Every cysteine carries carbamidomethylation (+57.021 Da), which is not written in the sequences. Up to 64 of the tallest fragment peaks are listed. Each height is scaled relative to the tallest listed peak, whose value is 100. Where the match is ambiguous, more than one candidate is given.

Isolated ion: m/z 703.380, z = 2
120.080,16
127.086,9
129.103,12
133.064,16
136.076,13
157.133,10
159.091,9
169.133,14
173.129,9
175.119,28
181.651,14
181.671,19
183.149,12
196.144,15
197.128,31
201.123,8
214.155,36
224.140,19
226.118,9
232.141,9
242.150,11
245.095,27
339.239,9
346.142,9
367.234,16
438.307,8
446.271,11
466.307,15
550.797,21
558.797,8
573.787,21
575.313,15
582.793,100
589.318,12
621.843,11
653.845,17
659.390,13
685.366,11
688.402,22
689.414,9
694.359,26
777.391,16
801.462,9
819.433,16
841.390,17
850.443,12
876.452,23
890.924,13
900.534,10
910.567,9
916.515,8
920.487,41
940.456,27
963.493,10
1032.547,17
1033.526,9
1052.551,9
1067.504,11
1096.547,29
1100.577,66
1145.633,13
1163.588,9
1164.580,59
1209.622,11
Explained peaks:
m/z 197.128: b2
m/z 1096.547: y10
m/z 175.119: y1
m/z 940.456: y8
m/z 876.452: y8-CH4SO
m/z 841.390: y7
m/z 1032.547: y10-CH4SO
m/z 653.845: y12^2
m/z 367.234: b4
m/z 777.391: y7-CH4SO
m/z 466.307: b5
m/z 169.133: a2
m/z 136.076: immonium Y
m/z 1145.633: y11-CH4SO
m/z 1209.622: y11
m/z 621.843: y12-CH4SO^2
m/z 232.141: y2
m/z 339.239: a4
m/z 438.307: a5
Likeliest peptide: VPLGVVGM[+15.9949]IYEGR, high
Molecular formula: C63H104N16O18S
Monoisotopic mass: 1404.7435 Da
Share of listed intensity explained: 28%
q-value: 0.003
Protein match: Gamma-glutamyl phosphate reductase (proA, P9WHV1)
Protein positions: 123-135
Protein's organism: Mycobacterium tuberculosis

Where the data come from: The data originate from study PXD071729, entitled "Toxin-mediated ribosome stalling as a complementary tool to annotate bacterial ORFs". Sample species: Mycobacterium tuberculosis H37Rv. Protease for the digest: trypsin. Instrument used: Orbitrap Eclipse.